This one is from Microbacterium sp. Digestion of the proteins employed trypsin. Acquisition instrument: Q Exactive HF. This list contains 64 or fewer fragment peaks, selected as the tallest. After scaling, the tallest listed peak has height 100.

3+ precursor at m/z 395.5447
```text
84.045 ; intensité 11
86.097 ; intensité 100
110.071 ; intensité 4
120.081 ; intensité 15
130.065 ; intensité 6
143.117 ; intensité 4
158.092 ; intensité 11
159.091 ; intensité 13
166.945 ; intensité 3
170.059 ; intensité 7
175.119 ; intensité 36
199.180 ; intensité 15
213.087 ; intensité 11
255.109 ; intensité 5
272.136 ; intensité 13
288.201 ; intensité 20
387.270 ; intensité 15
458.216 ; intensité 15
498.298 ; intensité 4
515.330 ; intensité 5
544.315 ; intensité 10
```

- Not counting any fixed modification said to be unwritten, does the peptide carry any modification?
  Modifications to report: none.

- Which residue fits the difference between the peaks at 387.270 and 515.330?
  Difference 128.060, in line with glutamine (Q) (residue mass 128.059).

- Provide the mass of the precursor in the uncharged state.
  First m/z − 1.00728, then × 3: 1183.612 Da.

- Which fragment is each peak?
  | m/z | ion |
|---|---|
| 175.119 | y1 +R |
| 288.201 | y2 +I |
| 387.270 | y3 +V |
| 515.330 | y4 +Q |
| 272.136 | b2 +DR |
| 458.216 | b3 +W |
| 158.092 | y1-NH3 |
| 255.109 | b2-NH3 |
| 213.087 | int. PD |
| 84.045 | Q-NH3 immonium |
| 86.097 | L/I immonium |
| 159.091 | W immonium |

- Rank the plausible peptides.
  DRWPDQVIR (confidence 0.99)

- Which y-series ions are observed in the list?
  y1, y2, y3 and y4.

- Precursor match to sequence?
  Since the calculated m/z is 395.5439, the error works out to +2.1 ppm.

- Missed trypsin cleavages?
  1 missed, following R2.

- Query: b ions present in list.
  b2 and b3.